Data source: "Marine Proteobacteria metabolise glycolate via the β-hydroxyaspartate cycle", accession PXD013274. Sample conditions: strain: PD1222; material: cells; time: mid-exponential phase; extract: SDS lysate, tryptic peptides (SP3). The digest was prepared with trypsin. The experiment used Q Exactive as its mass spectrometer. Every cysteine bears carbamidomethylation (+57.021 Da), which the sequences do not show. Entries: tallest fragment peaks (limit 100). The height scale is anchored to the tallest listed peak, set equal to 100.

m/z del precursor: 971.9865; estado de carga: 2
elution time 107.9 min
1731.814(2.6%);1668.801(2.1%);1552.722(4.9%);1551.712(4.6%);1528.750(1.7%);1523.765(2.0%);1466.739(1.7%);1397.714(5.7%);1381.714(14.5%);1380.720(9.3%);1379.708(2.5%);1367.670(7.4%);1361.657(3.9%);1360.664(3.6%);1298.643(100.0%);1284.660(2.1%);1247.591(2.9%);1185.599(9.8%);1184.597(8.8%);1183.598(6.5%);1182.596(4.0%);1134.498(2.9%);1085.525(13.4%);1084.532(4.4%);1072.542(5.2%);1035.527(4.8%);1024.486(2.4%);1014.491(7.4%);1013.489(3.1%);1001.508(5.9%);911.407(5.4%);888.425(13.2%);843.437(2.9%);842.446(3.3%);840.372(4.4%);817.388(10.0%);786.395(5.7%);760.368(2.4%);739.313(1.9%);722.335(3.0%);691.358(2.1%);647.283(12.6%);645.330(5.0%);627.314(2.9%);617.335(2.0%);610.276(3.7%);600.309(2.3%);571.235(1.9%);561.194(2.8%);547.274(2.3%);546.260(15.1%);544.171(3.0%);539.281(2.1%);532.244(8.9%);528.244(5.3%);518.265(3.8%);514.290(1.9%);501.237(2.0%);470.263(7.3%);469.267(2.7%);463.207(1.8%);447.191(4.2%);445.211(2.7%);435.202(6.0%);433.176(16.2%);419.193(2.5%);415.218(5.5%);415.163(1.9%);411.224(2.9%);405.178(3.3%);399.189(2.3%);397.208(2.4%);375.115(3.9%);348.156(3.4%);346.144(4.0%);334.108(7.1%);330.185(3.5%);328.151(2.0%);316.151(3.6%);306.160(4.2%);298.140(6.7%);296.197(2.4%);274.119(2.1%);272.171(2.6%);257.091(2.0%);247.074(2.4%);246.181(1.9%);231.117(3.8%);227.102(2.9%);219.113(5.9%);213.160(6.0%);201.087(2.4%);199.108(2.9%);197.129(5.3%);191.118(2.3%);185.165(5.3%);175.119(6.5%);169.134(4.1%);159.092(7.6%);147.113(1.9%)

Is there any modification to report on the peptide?
None to report.

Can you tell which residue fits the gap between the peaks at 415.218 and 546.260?
The interval measures 131.042 and matches methionine (M), residue mass 131.040.

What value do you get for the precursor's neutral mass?
By the relation M = (m/z − 1.00728) × 2, M is 1941.958 Da.

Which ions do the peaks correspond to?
{"y1 +R": 175.12, "y2 +M": 306.16, "y3 +E": 435.20, "y5 +PD": 647.28, "y6 +L": 760.37, "y7 +G": 817.39, "y8 +A": 888.43, "y9 +I": 1001.51, "y10 +A": 1072.54, "y12 +PE": 1298.64, "y13 +V": 1397.71, "y14 +M": 1528.75, "b2 +VL": 213.16, "b4 +SD": 415.22, "b5 +M": 546.26, "b6 +V": 645.33, "b12": 1183.60, "y13-H2O": 1379.71, "b4-H2O": 397.21, "b5-H2O": 528.24, "b6-H2O": 627.31, "a2": 185.17, "a5": 518.27, "a6": 617.34, "internal VP-CO": 169.13, "internal VP": 197.13, "internal PE-CO": 199.11, "internal EA": 201.09, "internal PE": 227.10, "internal MV": 231.12, "internal DM": 247.07, "internal PEA": 298.14, "internal LSD": 316.15, "internal SDM": 334.11, "internal DMV": 346.14, "internal PEAI": 411.22, "internal SDMV": 433.18, "internal LSDM": 447.19, "internal PEAIAG": 539.28, "b12 iso1": 1184.60, "b12 iso2": 1185.60}

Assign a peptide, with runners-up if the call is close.
VLSDMVPEAIAGLPDEMR, probability 99%

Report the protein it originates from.
UDP-N-acetylglucosamine--N-acetylmuramyl-(pentapeptide) pyrophosphoryl-undecaprenol N-acetylglucosamine transferase (murG, A1BAL5), residues 198 to 215.